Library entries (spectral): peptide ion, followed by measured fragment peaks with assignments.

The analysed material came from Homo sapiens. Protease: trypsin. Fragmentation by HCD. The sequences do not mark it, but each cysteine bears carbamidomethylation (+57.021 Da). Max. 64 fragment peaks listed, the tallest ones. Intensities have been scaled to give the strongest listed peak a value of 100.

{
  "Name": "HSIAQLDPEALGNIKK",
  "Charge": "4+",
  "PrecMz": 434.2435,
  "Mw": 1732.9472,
  "peakList": {"101.071": [26, "Imm-Q"], "102.055": [18, "Imm-E"], "110.071": [51, "Imm-H"], "120.081": 37, "128.094": 14, "129.066": 9, "129.102": [53, "y1-H2O"], "130.086": [13, "y1-NH3"], "133.127": 9, "136.075": 20, "137.116": 10, "147.113": [19, "y1"], "157.133": [21, "int(IA-CO)"], "173.128": [20, "int(SI-CO)"], "185.092": 16, "185.127": [17, "int(IA)"], "186.123": 13, "187.144": 9, "197.126": 17, "199.107": [42, "int(PE-CO)"], "201.123": [14, "int(SI)"], "208.952": 11, "210.949": 16, "215.139": 14, "225.098": [39, "b2"], "227.102": [40, "int(PE)"], "229.118": [21, "int(LD)"], "243.133": 9, "269.141": [13, "b5(2+)"], "275.207": [17, "y2"], "285.155": [9, "int(LGN)"], "290.161": 13, "296.158": 11, "298.139": [30, "int(PEA)"], "303.171": 8, "323.861": [37, "y9(3+)"], "338.181": [38, "b3"], "342.129": [9, "int(DPE)"], "371.084": 14, "381.245": 13, "383.254": 11, "408.294": 13, "409.213": [62, "b4"], "426.243": 39, "427.756": [12, "y8-H2O(2+)"], "436.289": 14, "449.300": 9, "468.265": 12, "485.288": [100, "y9(2+)"], "503.783": 8, "519.265": [11, "b5-H2O"], "522.329": 14, "537.276": [85, "b5"], "549.344": 9, "559.356": [34, "y5"], "625.379": 14, "633.332": [10, "b6-NH3"], "650.356": [9, "b6"], "672.437": [21, "y6"], "733.465": 9, "743.474": [50, "y7"], "765.382": [10, "b7"], "848.490": 9, "872.514": [28, "y8"]}
}
Posterior probability: 99%

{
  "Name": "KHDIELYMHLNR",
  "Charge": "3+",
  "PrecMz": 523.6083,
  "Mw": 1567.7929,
  "peakList": {"110.073": [100, "Imm-H"], "120.082": 16, "129.104": 46, "136.077": [56, "Imm-Y"], "166.063": 5, "175.121": [23, "y1"], "181.111": 5, "201.126": [38, "int(DI-CO)"], "209.032": 9, "215.141": [8, "int(IE-CO)"], "221.143": 3, "229.120": [17, "int(DI)"], "231.127": 50, "243.136": [9, "int(IE)"], "249.130": 6, "249.134": [6, "b2-NH3"], "249.162": 4, "251.153": [6, "int(HL)"], "253.096": [37, "int(HD)"], "266.164": [10, "b2"], "269.110": [9, "int(MH)"], "270.159": [22, "y4(2+)"], "272.138": [6, "y2-NH3"], "277.121": 5, "281.091": 3, "289.165": [20, "y2"], "335.682": [9, "y5(2+)"], "348.169": 11, "358.165": [23, "int(DIE)"], "366.180": [13, "int(HDI)"], "381.192": [5, "b3"], "385.262": 3, "402.250": [64, "y3"], "417.713": 6, "471.249": [10, "int(DIEL)"], "473.754": [6, "y7(2+)"], "480.913": [14, "y11(3+)"], "481.247": [16, "y11(3+) M+1"], "495.226": [16, "int(HDIE)"], "539.311": [92, "y4"], "594.820": [5, "y9(2+)"], "605.314": [3, "b5-H2O"], "606.302": 3, "608.309": 18, "623.322": [9, "b5"], "652.335": [10, "y10(2+)"], "670.353": [72, "y5"], "719.383": [3, "b6-NH3"], "720.869": [18, "y11(2+)"], "736.409": [18, "b6"], "752.395": 3, "771.372": 14, "833.418": [43, "y6"], "874.413": 3, "882.443": [3, "b7-NH3"], "899.477": [14, "b7"], "902.422": 6, "903.409": 3, "946.504": [25, "y7"], "1030.521": [9, "b8"], "1058.531": [3, "y8-NH3"], "1075.548": [23, "y8"], "1188.638": [14, "y9"], "1303.647": 12}
}
Posterior probability: 99%

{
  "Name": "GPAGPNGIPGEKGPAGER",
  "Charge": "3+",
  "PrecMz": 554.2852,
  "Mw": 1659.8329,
  "peakList": {"102.055": [18, "Imm-E"], "127.087": [90, "a2"], "129.102": 64, "130.086": 6, "136.076": 8, "141.102": [10, "int(PA-CO)"], "147.113": 9, "155.081": [100, "b2"], "169.097": [9, "int(PA)"], "171.149": 13, "175.119": [18, "y1"], "197.128": 5, "198.123": [11, "a3"], "208.108": [14, "b3-H2O"], "212.103": [20, "int(PN)"], "226.118": [31, "b3"], "240.134": 7, "255.145": [9, "a4"], "265.140": [5, "y5(2+)"], "269.124": [25, "int(GPN)"], "283.140": [21, "b4"], "284.124": [9, "int(PGE)"], "310.176": 7, "326.145": [7, "int(GPNG)"], "337.187": 9, "354.213": [13, "int(KGPA)"], "357.698": [7, "y7(2+)"], "380.156": 7, "382.208": [11, "int(PNGI)"], "394.208": 15, "411.234": 19, "412.216": [10, "int(PGEK)"], "416.298": 8, "422.202": 16, "439.230": 7, "460.240": 7, "465.245": 7, "482.272": 7, "493.240": 7, "497.319": 5, "499.256": [73, "y10(2+)"], "510.267": 5, "529.273": [18, "y5"], "529.381": 10, "534.230": [6, "b7-NH3"], "535.276": [11, "y17(3+)"], "547.278": 10, "584.308": [7, "y12(2+)"], "586.294": [40, "y6"], "641.330": [6, "y13(2+)"], "658.424": 9, "689.857": [26, "y14(2+)"], "708.847": 7, "714.389": [11, "y7"], "718.367": [32, "y15(2+)"], "729.461": 6, "730.869": 8, "753.886": [24, "y16(2+)"], "780.403": 7, "801.373": 6, "900.453": [6, "y9"], "930.416": 7, "979.504": 5, "997.505": [99, "y10"]}
}
Posterior probability: 99%